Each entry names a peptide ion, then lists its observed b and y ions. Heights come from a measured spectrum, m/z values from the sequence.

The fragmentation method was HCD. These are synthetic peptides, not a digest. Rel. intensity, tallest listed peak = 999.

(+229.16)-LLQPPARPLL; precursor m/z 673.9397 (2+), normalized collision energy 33
245.186	20 (y2)
342.239	180 (y3)
343.254	649 (b1)
382.245	20 (y7++)
456.338	589 (b2)
498.340	20 (y4)
503.324	669 (b7++)
551.850	20 (b8++)
569.377	10 (y5)
584.397	999 (b3)
608.392	140 (b9++)
666.430	130 (y6)
681.450	30 (b4)
763.482	729 (y7)
849.540	40 (b6)
891.541	190 (y8)
1004.625	260 (y9)
1005.641	190 (b7)

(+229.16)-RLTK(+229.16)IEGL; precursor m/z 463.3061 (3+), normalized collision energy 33
132.102	703 (y1)
189.123	999 (y2)
193.639	370 (b1++)
250.181	74 (b2++)
300.705	74 (b3++)
318.166	111 (y3)
386.271	111 (b1)
479.334	222 (b4++)
535.876	296 (b5++)
600.403	592 (b3)
628.908	370 (b7++)
788.508	74 (y5)
889.556	111 (y6)
1002.640	74 (y7)

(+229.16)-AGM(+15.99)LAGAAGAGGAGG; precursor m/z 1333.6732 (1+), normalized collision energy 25
301.207	110 (b1)
358.229	30 (b2)
446.199	50 (y7)
505.264	170 (b3)
517.237	110 (y8)
588.274	40 (y9)
618.348	390 (b4)
645.295	120 (y10)
689.385	789 (b5)
716.332	100 (y11)
746.407	280 (b6)
817.444	819 (b7)
829.416	60 (y12)
888.481	999 (b8)
945.503	360 (b9)
1016.540	829 (b10)
1033.473	140 (y14)
1073.561	260 (b11)
1130.583	220 (b12)
1201.620	589 (b13)
1258.641	180 (b14)

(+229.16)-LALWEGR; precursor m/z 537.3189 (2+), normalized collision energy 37
175.119	320 (y1)
232.140	999 (y2)
343.254	300 (b1)
361.183	40 (y3)
414.291	460 (b2)
527.375	789 (b3)
547.262	100 (y4)
660.346	110 (y5)
713.455	330 (b4)
731.383	330 (y6)
842.497	350 (b5)
899.519	120 (b6)

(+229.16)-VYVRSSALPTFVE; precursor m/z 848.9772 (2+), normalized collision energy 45
148.060	410 (y1)
247.129	300 (y2)
329.239	789 (b1)
461.271	190 (b6++)
492.302	999 (b2)
496.790	569 (b7++)
553.332	390 (b8++)
591.370	519 (b3)
601.858	430 (b9++)
652.382	230 (b10++)
747.471	130 (b4)
921.536	270 (b6)
992.573	380 (b7)
1105.657	290 (b8)

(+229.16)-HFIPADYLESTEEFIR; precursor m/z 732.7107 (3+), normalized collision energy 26
175.119	100 (y1)
257.652	10 (b2++)
288.203	50 (y2)
314.194	60 (b3++)
362.721	40 (b4++)
367.229	50 (b1)
398.239	50 (b5++)
435.271	100 (y3)
455.753	929 (b6++)
514.298	210 (b2)
537.284	609 (b7++)
562.285	20 (y9++)
564.314	150 (y4)
593.827	160 (b8++)
627.382	999 (b3)
658.348	180 (b9++)
693.357	240 (y5)
701.864	40 (b10++)
724.434	30 (b4)
785.375	240 (y13++)
794.404	260 (y6)
816.909	20 (b12++)
881.436	779 (y7)
910.498	450 (b6)
1010.479	859 (y8)
1073.562	310 (b7)
1123.563	240 (y9)
1186.646	60 (b8)
1286.626	70 (y10)
1315.688	30 (b9)
1401.653	60 (y11)
1472.690	20 (y12)
1569.743	30 (y13)

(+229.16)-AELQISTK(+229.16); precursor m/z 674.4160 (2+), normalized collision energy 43
301.207	509 (b1)
376.276	320 (y1)
403.253	40 (y5++)
430.250	999 (b2)
477.323	170 (y2)
543.334	410 (b3)
564.355	320 (y3)
671.393	529 (b4)
677.440	130 (y4)
784.477	90 (b5)
805.498	50 (y5)
871.509	40 (b6)
918.582	30 (y6)
1047.625	20 (y7)

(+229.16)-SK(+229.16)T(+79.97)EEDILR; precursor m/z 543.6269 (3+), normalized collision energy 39
175.119	999 (y1)
288.203	80 (y2)
317.202	80 (b1)
337.734	140 (b2++)
401.287	809 (y3)
428.241	50 (b3++)
516.314	140 (y4)
614.797	320 (b6++)
645.357	140 (y5)
671.339	60 (b7++)
774.399	210 (y6)